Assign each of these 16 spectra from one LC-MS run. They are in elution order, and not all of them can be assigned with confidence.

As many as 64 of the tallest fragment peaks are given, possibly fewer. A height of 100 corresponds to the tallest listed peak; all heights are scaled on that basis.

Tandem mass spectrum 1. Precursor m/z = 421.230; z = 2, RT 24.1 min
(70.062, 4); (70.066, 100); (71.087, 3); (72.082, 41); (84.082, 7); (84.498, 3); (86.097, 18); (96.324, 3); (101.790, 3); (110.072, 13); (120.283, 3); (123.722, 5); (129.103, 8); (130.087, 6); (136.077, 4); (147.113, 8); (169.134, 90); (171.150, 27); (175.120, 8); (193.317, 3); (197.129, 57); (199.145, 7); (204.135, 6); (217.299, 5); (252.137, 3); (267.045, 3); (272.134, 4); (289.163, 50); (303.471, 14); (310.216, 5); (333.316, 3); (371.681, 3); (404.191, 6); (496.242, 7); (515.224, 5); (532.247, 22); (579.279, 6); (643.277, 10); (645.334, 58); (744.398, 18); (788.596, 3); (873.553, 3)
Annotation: 175.120 y1; 289.163 y2; 404.191 y3; 532.247 y4; 645.334 y5; 744.398 y6; 197.129 b2; 310.216 b3; 272.134 y2-NH3; 515.224 y4-NH3; 169.134 a2; 70.066 immonium P; 72.082 immonium V; 86.097 immonium L/I
Peptide candidates:
1. PVIQDNR - 0.99
PTMs: none
Theoretical neutral mass: 840.4454 Da
Observed mass: 840.445 Da

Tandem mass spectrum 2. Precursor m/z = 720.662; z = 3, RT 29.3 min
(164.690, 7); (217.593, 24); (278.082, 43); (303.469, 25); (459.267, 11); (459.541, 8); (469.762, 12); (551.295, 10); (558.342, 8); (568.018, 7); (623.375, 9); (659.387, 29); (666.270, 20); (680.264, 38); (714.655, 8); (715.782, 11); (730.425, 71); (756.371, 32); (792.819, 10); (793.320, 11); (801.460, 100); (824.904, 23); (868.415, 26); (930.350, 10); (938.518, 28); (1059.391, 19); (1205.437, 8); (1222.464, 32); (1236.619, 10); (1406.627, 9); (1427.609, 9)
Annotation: 459.267 y4; 558.342 y5; 659.387 y6; 730.425 y7; 801.460 y8; 938.518 y9; 469.762 y9²⁺; 551.295 y10²⁺; 756.371 y14²⁺; 824.904 y15²⁺; 868.415 y16²⁺; 278.082 b2; 930.350 b8; 1059.391 b9; 1222.464 b10; 680.264 b11²⁺; 715.782 b12²⁺; 1205.437 b10-NH3; 792.819 b14-H2O²⁺; 793.320 b14-NH3²⁺; 714.655 precursor-H2O³⁺
Peptide candidates:
1. M[Dioxidation]NFSHGSHEYHAATVANVR - 0.85
PTMs: dioxidation on M1
Theoretical neutral mass: 2158.9603 Da
Taxon: Drosophila melanogaster
Observed mass: 2158.964 Da

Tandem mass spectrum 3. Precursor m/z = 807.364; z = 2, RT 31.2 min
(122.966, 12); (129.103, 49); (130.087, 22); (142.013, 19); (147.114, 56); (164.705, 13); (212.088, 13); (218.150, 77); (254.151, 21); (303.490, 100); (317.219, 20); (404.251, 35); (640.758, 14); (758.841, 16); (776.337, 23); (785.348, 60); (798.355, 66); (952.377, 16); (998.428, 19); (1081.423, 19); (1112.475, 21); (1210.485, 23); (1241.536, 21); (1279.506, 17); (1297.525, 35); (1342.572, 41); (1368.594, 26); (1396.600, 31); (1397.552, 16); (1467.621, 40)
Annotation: 147.114 y1; 218.150 y2; 317.219 y3; 404.251 y4; 998.428 y10; 1112.475 y11; 1241.536 y12; 1342.572 y13; 1081.423 b11; 1210.485 b12; 1297.525 b13; 1396.600 b14; 1467.621 b15; 129.103 y1-H2O; 130.087 y1-NH3; 254.151 b3-H2O; 1279.506 b13-H2O; 1368.594 a14; 798.355 precursor-H2O²⁺
Peptide candidates:
1. ASITENGGAEEESVAK plus a sodium ion in place of a proton (+21.982 Da), site not determined - 0.90
Taxon: Drosophila melanogaster
Observed mass: 1612.713 Da

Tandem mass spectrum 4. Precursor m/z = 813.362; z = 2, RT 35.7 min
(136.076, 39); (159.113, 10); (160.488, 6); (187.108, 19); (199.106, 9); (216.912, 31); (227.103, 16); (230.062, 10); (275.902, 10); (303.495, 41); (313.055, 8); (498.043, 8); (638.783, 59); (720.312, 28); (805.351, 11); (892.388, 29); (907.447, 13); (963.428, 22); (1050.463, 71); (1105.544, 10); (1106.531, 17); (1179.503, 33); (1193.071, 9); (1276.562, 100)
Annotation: 805.351 y6; 892.388 y7; 963.428 y8; 1050.463 y9; 1179.503 y10; 1276.562 y11; 638.783 y11²⁺; 720.312 y12²⁺; 187.108 b2; 159.113 a2; 199.106 internal PE-CO; 227.103 internal PE; 136.076 immonium Y
Peptide candidates:
1. SVYPESASNNEW[Oxidation]AR - 0.65
Observed mass: 1624.709 Da

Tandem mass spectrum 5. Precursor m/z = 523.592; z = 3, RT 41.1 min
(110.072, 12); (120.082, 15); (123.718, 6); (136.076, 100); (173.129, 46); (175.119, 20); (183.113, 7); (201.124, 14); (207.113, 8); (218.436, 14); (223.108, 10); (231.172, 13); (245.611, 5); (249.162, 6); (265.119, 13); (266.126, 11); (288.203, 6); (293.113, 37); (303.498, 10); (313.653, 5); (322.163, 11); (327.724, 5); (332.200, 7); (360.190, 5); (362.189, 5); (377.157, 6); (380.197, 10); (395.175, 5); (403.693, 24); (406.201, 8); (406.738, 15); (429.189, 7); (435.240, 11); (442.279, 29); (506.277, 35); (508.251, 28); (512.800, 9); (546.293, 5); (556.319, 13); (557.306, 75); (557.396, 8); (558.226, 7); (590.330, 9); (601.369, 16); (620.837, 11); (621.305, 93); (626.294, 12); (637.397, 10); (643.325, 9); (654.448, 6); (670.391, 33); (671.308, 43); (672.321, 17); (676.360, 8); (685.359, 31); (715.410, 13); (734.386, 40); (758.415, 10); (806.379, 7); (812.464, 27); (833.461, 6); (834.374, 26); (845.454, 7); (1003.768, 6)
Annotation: 175.119 y1; 288.203 y2; 435.240 y3; 506.277 y4; 621.305 y5; 734.386 y6; 380.197 b3; 508.251 b4; 671.308 b5; 834.374 b6; 442.279 y4-CH4SO; 557.306 y5-CH4SO; 670.391 y6-CH4SO; 643.325 a5; 429.189 internal HQY; 110.072 immonium H; 136.076 immonium Y
Peptide candidates:
1. LEHQYYLDAM[Oxidation]LR with an M+1 precursor - 0.99
PTMs: oxidation on M10
Theoretical neutral mass: 1566.7501 Da
Taxon: Drosophila melanogaster
Observed mass: 1567.754 Da (M+1 peak)

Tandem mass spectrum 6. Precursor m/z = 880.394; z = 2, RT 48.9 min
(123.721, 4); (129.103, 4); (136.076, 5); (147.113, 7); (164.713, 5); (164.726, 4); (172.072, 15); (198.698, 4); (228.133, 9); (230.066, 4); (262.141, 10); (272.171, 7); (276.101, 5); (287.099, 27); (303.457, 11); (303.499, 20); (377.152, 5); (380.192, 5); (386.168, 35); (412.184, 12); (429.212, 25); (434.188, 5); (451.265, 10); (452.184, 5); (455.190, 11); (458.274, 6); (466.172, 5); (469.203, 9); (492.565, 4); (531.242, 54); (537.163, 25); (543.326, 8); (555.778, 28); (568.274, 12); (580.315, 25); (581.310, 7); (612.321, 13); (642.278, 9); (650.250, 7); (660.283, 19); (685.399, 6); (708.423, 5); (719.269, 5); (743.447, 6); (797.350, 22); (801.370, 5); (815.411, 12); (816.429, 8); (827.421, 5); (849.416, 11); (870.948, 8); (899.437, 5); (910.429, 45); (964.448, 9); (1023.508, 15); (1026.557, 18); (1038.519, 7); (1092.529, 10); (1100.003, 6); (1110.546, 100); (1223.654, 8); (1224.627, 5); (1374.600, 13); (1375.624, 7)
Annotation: 147.113 y1; 262.141 y2; 434.188 y4; 531.242 y5; 660.283 y6; 797.350 y7; 910.429 y8; 1023.508 y9; 1110.546 y10; 555.778 y10²⁺; 612.321 y11²⁺; 172.072 b2; 287.099 b3; 386.168 b4; 537.163 b5; 650.250 b6; 129.103 y1-H2O; 642.278 y6-H2O; 1092.529 y10-H2O; 719.269 b7-H2O; 380.192 internal LHE; 451.265 internal SILH
Peptide candidates:
1. NGDVC[+47.9847]ISILHEPGDDK - 0.40
Observed mass: 1758.773 Da

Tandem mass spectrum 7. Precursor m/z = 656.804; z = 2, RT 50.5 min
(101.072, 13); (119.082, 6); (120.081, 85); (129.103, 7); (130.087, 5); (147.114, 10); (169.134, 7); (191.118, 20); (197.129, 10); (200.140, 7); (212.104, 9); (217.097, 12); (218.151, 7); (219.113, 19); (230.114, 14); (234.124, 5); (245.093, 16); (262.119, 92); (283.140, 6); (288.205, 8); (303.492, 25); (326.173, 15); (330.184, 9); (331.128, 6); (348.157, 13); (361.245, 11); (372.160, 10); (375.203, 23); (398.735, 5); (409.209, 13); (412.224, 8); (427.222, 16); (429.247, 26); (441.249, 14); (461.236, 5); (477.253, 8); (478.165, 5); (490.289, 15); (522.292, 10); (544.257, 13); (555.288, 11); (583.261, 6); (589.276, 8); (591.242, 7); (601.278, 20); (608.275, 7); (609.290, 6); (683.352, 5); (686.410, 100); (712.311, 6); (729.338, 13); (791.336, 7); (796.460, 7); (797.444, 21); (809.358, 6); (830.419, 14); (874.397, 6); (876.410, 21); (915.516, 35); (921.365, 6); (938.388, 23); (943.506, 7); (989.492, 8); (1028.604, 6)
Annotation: nothing assigned
Peptide candidates: none found
Observed mass: 1311.593 Da

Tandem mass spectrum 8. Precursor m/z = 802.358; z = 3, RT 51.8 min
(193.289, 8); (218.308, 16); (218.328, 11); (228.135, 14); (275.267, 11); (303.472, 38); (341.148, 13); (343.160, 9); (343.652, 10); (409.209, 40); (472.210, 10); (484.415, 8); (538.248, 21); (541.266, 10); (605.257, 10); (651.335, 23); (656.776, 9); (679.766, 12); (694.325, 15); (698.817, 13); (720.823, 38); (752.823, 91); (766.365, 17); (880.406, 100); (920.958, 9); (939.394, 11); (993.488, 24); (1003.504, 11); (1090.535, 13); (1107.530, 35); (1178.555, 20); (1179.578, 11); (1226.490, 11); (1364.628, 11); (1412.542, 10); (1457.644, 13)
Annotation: 409.209 y3; 538.248 y4; 651.335 y5; 766.365 y6; 880.406 y7; 993.488 y8; 1107.530 y9; 1178.555 y10; 1364.628 y12; 605.257 b6; 939.394 b9; 1226.490 b12; 341.148 b4-H2O; 228.135 internal NI; 343.160 internal IND
Peptide candidates:
1. VGDSVM[Oxidation]GYNTGEANINDLEFDK with an M+1 precursor - 0.95
PTMs: oxidation on M6
Theoretical neutral mass: 2403.0536 Da
Taxon: Drosophila melanogaster
Observed mass: 2404.052 Da (M+1 peak)

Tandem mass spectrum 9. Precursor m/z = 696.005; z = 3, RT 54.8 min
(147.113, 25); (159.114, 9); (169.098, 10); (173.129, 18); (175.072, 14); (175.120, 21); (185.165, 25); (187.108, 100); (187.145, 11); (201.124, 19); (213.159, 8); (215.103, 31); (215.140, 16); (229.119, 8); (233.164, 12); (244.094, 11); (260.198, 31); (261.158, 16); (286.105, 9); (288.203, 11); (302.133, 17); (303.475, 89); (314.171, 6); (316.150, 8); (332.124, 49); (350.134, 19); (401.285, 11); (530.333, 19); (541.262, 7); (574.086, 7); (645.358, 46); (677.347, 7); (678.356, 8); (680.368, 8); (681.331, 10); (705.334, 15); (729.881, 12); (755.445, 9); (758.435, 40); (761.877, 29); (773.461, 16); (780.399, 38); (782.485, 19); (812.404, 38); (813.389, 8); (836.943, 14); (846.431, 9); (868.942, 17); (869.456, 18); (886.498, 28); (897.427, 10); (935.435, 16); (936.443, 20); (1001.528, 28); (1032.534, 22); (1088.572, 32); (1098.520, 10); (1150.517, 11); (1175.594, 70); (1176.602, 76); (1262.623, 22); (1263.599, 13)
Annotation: 147.113 y1; 260.198 y2; 773.461 y6; 1032.534 y9; 1262.623 y11; 705.334 y12²⁺; 761.877 y13²⁺; 812.404 y14²⁺; 868.942 y15²⁺; 350.134 b3; 677.347 b6; 755.445 y6-H2O; 729.881 y13-CH4SO²⁺; 780.399 y14-CH4SO²⁺; 836.943 y15-CH4SO²⁺; 332.124 b3-H2O; 175.072 a2
Peptide candidates:
1. DSFLTLM[Oxidation]TESGDLREDLK - 0.99
PTMs: oxidation on M7
Theoretical neutral mass: 2084.9936 Da
Taxon: Drosophila melanogaster
Observed mass: 2084.993 Da
Peptide ends: one end was not made by the enzyme

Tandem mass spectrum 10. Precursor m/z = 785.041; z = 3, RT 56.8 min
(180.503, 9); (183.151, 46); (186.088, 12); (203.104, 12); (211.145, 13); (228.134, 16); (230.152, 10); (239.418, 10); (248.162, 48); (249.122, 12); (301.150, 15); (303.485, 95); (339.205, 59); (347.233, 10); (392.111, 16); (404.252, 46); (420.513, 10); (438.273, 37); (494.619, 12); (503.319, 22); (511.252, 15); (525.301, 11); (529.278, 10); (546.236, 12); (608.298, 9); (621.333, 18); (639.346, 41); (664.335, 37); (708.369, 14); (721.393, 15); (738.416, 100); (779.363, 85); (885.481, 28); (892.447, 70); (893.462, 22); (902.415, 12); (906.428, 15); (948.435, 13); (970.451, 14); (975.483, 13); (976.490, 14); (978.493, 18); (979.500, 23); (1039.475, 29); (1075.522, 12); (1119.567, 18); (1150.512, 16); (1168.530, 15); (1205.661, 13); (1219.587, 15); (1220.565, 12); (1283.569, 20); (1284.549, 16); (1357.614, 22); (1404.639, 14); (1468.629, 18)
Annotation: 248.162 y2; 347.233 y3; 404.252 y4; 503.319 y5; 664.335 y6; 779.363 y7; 892.447 y8; 1039.475 y9; 1168.530 y10; 1283.569 y11; 1468.629 y13; 211.145 b2; 339.205 b3; 438.273 b4; 525.301 b5; 639.346 b6; 738.416 b7; 885.481 b8; 230.152 y2-H2O; 975.483 y9-CH4SO; 1150.512 y10-H2O; 1404.639 y13-CH4SO; 621.333 b6-H2O; 721.393 b7-NH3; 183.151 a2; 186.088 internal GQ; 228.134 internal QV; 301.150 internal VSN; 392.111 internal DEM[+15.9949]; 976.490 y9-CH4SO isotope
Peptide candidates:
1. PIQVSNVFGQDEM[+15.9949]IDC[+58.0055]VGVTK - 0.90
Observed mass: 2352.101 Da

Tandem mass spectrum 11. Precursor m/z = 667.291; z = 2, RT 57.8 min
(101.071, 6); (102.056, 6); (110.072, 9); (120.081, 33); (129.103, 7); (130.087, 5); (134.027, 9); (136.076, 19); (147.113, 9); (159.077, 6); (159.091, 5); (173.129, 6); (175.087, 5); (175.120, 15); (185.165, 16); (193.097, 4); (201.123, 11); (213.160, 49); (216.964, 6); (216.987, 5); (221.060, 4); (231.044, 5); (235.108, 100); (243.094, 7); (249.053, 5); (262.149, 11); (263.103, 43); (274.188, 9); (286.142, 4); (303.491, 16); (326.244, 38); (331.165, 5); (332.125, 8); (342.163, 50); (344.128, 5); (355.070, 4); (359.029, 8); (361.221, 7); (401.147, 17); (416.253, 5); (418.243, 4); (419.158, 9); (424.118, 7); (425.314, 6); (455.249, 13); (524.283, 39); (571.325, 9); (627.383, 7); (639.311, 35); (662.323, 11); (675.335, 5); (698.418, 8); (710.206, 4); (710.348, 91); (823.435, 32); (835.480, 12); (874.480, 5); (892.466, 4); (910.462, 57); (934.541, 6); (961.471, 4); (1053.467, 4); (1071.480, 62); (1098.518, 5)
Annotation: 175.120 y1; 262.149 y2; 361.221 y3; 524.283 y4; 639.311 y5; 710.348 y6; 823.435 y7; 910.462 y8; 1071.480 y9; 263.103 b2; 424.118 b3; 1053.467 y9-H2O; 235.108 a2; 173.129 internal SL-CO; 201.123 internal SL; 221.060 internal C[+58.0055]S-CO; 231.044 internal C[+58.0055]S-H2O; 249.053 internal C[+58.0055]S; 120.081 immonium F; 136.076 immonium Y
Peptide candidates:
1. DFC[+58.0055]SLADYVSR - 0.90
Taxon: Drosophila melanogaster
Observed mass: 1332.567 Da

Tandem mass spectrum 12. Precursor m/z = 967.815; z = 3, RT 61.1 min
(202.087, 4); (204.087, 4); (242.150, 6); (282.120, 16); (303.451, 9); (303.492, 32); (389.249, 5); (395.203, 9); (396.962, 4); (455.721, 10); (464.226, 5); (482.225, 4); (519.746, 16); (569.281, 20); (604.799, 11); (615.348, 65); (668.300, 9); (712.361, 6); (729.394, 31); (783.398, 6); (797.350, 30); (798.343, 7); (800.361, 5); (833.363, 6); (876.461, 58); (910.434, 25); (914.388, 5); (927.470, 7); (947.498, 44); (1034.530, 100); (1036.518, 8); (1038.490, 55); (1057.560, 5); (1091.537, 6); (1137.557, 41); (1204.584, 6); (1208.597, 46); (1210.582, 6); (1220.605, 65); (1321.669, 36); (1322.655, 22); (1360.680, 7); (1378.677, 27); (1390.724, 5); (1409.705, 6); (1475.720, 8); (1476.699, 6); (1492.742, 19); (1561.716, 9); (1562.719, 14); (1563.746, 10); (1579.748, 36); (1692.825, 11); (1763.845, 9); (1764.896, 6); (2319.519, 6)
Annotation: 389.249 y3; 615.348 y5; 729.394 y6; 876.461 y7; 947.498 y8; 1034.530 y9; 1220.605 y10; 1378.677 y12; 1492.742 y13; 1692.825 y15; 1763.845 y16; 282.120 b3; 395.203 b4; 668.300 b7; 797.350 b8; 910.434 b9; 455.721 b9²⁺; 1038.490 b10; 519.746 b10²⁺; 1137.557 b11; 569.281 b11²⁺; 1208.597 b12; 604.799 b12²⁺; 1321.669 b13; 1579.748 b16; 712.361 y6-NH3; 1360.680 y12-H2O; 1475.720 y13-NH3; 1561.716 y14-H2O; 464.226 b5-H2O; 1390.724 b14-H2O; 1562.719 b16-NH3; 242.150 internal LQ
Peptide candidates:
1. SGHISADELQVALSNGTWSAFNPETIR with an M+1 precursor - 0.99
PTMs: none
Theoretical neutral mass: 2899.4100 Da
Taxon: Drosophila melanogaster
Observed mass: 2900.423 Da (M+1 peak)

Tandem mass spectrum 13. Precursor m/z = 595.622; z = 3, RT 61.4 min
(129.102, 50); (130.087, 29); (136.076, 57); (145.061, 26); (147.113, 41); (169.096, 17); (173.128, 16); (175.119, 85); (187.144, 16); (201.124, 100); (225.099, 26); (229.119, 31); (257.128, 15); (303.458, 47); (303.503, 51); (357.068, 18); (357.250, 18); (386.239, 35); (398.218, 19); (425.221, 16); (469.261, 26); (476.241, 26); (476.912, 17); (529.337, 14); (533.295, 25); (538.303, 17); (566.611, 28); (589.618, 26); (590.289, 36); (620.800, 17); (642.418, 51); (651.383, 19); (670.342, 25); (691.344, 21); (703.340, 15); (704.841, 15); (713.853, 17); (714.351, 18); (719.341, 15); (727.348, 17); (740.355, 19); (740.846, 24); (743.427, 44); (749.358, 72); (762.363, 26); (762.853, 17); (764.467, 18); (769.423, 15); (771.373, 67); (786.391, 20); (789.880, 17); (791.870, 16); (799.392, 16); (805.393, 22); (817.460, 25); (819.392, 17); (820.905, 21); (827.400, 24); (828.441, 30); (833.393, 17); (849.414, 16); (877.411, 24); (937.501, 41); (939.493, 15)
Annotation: nothing assigned
Peptide candidates: no reliable match
Observed mass: 1783.844 Da

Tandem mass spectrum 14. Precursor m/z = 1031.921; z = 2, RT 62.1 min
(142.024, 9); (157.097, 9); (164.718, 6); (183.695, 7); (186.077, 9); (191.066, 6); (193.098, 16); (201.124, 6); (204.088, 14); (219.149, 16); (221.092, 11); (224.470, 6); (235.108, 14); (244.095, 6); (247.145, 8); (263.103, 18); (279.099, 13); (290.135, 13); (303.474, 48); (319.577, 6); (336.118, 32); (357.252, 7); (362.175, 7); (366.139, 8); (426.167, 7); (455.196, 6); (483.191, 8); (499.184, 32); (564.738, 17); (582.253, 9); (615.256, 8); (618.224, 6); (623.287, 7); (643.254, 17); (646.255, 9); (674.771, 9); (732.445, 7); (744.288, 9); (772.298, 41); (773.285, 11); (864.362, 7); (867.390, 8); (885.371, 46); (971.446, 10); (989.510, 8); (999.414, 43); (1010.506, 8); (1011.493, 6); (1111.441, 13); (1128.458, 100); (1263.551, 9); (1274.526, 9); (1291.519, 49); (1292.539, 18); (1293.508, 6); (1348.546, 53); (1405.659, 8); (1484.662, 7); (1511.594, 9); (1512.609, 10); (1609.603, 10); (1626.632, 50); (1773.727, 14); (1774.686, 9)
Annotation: 191.066 y2; 290.135 y3; 643.254 b5; 772.298 b6; 885.371 b7; 999.414 b8; 1128.458 b9; 564.738 b9²⁺; 1291.519 b10; 646.255 b10²⁺; 1348.546 b11; 674.771 b11²⁺; 1511.594 b12; 1626.632 b13; 1773.727 b14; 1274.526 y11-NH3; 1111.441 b9-NH3; 1609.603 b13-NH3; 615.256 a5; 157.097 internal VG; 193.098 internal YG-CO; 219.149 internal FV-CO; 221.092 internal YG; 235.108 internal DF-CO; 247.145 internal FV; 263.103 internal DF; 279.099 internal YD; 336.118 internal GYD; 426.167 internal YDF; 499.184 internal YGYD; 1512.609 b12 isotope
Peptide candidates:
1. DDFQHELNEYGYDFVGD - 0.98
PTMs: none
Theoretical neutral mass: 2061.8228 Da
Observed mass: 2061.827 Da
Peptide ends: one end was not made by the enzyme

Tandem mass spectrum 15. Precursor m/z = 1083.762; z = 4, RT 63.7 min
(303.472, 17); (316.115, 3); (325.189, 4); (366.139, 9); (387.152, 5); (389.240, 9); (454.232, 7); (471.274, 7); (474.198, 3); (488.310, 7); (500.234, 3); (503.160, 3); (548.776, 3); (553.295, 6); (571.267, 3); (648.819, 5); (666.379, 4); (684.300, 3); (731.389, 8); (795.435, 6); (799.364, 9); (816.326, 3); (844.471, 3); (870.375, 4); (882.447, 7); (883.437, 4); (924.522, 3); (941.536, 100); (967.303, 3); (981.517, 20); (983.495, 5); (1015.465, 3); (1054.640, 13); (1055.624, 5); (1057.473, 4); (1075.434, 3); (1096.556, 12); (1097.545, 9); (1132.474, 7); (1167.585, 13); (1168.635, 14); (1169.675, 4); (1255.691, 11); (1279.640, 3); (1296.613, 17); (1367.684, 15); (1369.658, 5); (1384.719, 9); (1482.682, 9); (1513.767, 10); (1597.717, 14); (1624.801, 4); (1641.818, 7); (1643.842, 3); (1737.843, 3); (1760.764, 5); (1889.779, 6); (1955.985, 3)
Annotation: 389.240 y3; 488.310 y4; 731.389 y6; 844.471 y7; 941.536 y8; 471.274 y8²⁺; 1168.635 y10; 1255.691 y11; 1384.719 y12; 1513.767 y13; 1641.818 y14; 882.447 b8; 981.517 b9; 1096.556 b10; 548.776 b10²⁺; 1167.585 b11; 1296.613 b12; 648.819 b12²⁺; 1367.684 b13; 1482.682 b14; 1597.717 b15; 799.364 b15²⁺; 1760.764 b16; 924.522 y8-NH3; 1624.801 y14-NH3; 316.115 internal DAE; 325.189 internal NLP; 387.152 internal QEE; 454.232 internal PLNE; 500.234 internal ELQE; 503.160 internal EEED; 553.295 internal PLNEV; 666.379 internal PLNEVL
Peptide candidates:
1. ILAGEHNFVDAEADDYEEEDLAELQEESNLPLNEVLEK with an M+2 precursor - 0.98
PTMs: none
Theoretical neutral mass: 4328.9972 Da
Taxon: Drosophila melanogaster
Observed mass: 4331.019 Da (M+2 peak)

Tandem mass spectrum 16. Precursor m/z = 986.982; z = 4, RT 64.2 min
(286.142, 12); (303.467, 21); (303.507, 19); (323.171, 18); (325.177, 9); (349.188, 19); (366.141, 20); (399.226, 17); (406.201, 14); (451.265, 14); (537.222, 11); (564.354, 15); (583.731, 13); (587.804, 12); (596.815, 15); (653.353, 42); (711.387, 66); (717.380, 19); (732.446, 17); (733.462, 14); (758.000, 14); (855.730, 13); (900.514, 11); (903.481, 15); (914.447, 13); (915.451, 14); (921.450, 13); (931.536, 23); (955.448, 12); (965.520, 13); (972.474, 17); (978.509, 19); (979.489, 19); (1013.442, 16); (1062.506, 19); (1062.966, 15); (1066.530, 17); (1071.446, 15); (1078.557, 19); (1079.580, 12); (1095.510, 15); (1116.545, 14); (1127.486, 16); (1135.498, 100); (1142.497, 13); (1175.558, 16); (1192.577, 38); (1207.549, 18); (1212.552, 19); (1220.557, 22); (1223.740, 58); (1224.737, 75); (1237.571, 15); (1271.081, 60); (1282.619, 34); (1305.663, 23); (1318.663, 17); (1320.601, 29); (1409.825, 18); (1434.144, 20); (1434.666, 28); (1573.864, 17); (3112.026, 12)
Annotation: 717.380 y6; 903.481 y8; 1066.530 y9; 1282.619 y11; 1013.442 y17²⁺; 1135.498 y19²⁺; 1220.557 y21²⁺; 1271.081 y22²⁺; 1320.601 y23²⁺; 1434.144 y25²⁺; 451.265 b4; 564.354 b5; 711.387 b6; 979.489 b9; 1078.557 b10; 596.815 b11²⁺; 653.353 b12²⁺; 587.804 b11-H2O²⁺; 1192.577 b22-NH3²⁺
Peptide candidates:
1. HTVLLM[Oxidation]PNGVNLVTGIPFEAENYVSEYSVAQEELK and a calcium ion in place of two protons (+37.947 Da), position not fixed by the fragments - 0.40
Observed mass: 3943.899 Da

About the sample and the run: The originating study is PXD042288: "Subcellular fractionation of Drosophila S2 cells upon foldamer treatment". Organism(s): Drosophila melanogaster. Experimental condition: material: cultured cells; medium: Schneider's Drosophila medium; time: 48 h. Proteolytic enzyme: trypsin. MS2 spectra: HCD, acquired on Q Exactive HF.